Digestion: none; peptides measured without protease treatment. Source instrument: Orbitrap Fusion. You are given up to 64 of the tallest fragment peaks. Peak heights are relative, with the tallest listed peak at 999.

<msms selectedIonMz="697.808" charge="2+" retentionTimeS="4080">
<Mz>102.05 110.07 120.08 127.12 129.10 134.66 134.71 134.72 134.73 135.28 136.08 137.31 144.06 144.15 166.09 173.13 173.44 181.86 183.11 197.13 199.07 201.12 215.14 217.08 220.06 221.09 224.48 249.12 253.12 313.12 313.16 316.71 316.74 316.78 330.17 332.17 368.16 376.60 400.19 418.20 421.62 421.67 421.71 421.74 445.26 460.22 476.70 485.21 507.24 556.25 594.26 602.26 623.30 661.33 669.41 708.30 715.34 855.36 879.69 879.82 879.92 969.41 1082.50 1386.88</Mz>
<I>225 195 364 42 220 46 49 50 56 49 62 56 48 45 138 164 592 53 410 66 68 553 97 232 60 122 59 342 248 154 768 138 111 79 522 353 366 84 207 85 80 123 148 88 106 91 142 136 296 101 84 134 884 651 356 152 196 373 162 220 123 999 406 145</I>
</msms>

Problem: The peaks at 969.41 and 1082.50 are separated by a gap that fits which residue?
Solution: The gap comes to 113.09. The residue that fits is leucine or isoleucine (L/I), residue mass 113.08.

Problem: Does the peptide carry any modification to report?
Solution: Reportable modification: yes; oxidation on M10.

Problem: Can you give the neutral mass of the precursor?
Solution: Evaluating 2 × (m/z − 1.00728) gives 1393.601 Da.

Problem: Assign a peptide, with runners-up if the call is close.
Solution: TEHPENFNLM[+15.9949]F
Confidence in the match: firm
Other possibilities: n/a

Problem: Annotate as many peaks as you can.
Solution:
166.09,y1
313.12,y2
368.16,b3
594.26,b5
708.30,b6
855.36,b7
969.41,b8
485.21,b8(2+)
1082.50,b9
249.12,y2-CH4SO
476.70,b8-NH3(2+)
602.26,int PENFN
715.34,int PENFNL
102.05,imm(E)
110.07,imm(H)
120.08,imm(F)

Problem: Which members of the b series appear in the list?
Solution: b3, b5, b6, b7, b8 and b9.

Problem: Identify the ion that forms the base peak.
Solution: m/z 969.41, ion b8, the first 8 residues (TEHPENFN), charge 1+.